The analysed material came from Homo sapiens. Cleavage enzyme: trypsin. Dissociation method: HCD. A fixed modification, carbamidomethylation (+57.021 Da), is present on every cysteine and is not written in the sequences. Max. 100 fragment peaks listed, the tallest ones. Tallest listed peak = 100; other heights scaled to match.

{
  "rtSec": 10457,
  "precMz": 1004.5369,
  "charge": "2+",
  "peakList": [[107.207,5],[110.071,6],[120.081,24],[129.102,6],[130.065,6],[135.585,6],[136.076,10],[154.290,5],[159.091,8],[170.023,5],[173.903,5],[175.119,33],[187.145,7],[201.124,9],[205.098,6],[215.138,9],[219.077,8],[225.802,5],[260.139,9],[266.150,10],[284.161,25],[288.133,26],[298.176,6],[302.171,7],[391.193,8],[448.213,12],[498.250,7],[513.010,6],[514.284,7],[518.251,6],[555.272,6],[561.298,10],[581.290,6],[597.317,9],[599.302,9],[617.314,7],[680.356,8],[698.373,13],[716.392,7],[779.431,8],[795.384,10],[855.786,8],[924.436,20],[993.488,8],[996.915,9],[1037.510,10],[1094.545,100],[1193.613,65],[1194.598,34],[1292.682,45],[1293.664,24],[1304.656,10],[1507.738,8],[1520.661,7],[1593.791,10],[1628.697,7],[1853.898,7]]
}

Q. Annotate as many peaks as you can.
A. y1 (175.12) | y3 (391.19) | y4 (448.21) | y5 (561.30) | y8 (924.44) | y10 (1094.55) | y11 (1193.61) | y11 2+ (597.32) | y12 (1292.68) | y15 (1593.79) | b2 (201.12) | b3 (302.17) | b6 (617.31) | b3-H2O (284.16) | b6-H2O (599.30) | b7-H2O (698.37) | int(TL-CO) (187.15) | int(TL) (215.14) | imm(F) (120.08)

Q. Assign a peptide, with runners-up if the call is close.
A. VTTLSDVVVGLESFIGSER (confident)

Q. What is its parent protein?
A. Elongator complex protein 4 (ELP4, Q96EB1), residues 317 to 335.